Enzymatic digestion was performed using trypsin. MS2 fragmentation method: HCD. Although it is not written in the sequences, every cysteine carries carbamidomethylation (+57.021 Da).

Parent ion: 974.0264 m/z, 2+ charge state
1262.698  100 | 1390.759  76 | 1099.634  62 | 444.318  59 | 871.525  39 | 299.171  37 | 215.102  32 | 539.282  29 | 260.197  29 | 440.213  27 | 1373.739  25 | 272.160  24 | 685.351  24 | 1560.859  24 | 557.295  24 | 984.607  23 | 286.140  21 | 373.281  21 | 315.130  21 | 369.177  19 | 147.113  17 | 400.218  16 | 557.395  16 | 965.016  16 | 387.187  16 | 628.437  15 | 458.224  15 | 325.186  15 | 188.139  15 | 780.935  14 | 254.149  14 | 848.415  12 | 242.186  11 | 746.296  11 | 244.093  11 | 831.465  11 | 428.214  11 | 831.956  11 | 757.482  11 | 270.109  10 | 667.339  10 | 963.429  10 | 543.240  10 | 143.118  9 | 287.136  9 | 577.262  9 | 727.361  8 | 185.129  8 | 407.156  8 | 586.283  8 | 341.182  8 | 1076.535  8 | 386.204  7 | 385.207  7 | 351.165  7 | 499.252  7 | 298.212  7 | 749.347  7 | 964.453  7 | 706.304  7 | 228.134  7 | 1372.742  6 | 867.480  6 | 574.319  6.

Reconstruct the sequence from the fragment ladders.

The precursor, m/z 974.0264 with charge state 2+, has neutral mass 1946.038 Da.

y ions, from the C-terminus, starting at water plus a proton (19.018):
y1 147.113: +128.095 = K
y2 260.197: +113.084 = L/I
y3 373.281: +113.084 = L/I
y4 444.318: +71.037 = A
y6 628.437: +184.119 = possibly A + L/I
y7 757.482: +129.045 = E
y8 871.525: +114.043 = N
y9 984.607: +113.082 = L/I
y10 1099.634: +115.027 = D
y11 1262.698: +163.064 = Y
y12 1390.759: +128.061 = Q
y? 1560.859: +170.100 = possibly A + V, or G + L/I
Gap between the last y ion and the whole peptide (MH+): 386.19 = residues left unassigned

The b ions, taken from the N-terminus, build up from a proton (1.007):
b2 215.102: +214.095 = possibly D + V
b3 286.140: +71.038 = A
b4 387.187: +101.047 = T
b? 557.295: +170.108 = possibly A + V, or G + L/I
b? 685.351: +128.056 = Q
b? 848.415: +163.064 = Y

Result: <214.095>AT<170.108>QYDLNE<184.119>ALLK, incomplete where a mass is shown. Each L may be isoleucine.

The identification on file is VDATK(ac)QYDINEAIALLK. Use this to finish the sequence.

- VD: calculated 214.095, observed 214.095
- K(ac): calculated 170.106, observed 170.108
- AI: calculated 184.121, observed 184.119
Whole peptide: calculated 1946.036 Da, measured 1946.038.

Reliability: 0.90
Marked peaks:
ion	m/z
y1	147.113
y2	260.197
y3	373.281
y4	444.318
y6	628.437
y7	757.482
y8	871.525
y9	984.607
y10	1099.634
y11	1262.698
y12	1390.759
y13	1560.859
y13++	780.935
y14++	831.465
b2	215.102
b3	286.140
b4	387.187
b5	557.295
b6	685.351
b7	848.415
y2-H2O	242.186
y12-H2O	1372.742
y12-NH3	1373.739
b4-H2O	369.177
b5-H2O	539.282
b6-H2O	667.339
p-H2O++	965.016
internal AI	185.129
internal IN	228.134
internal NE	244.093
internal TK(ac)-H2O	254.149
internal TK(ac)	272.160
internal IAL	298.212
internal K(ac)Q	299.171
internal NEA	315.130
internal EAIA	385.207
internal TK(ac)Q	400.218
internal QYD	407.156
internal INEA	428.214
internal DATK(ac)	458.224
internal K(ac)QYD	577.262
imm. K(ac)	143.118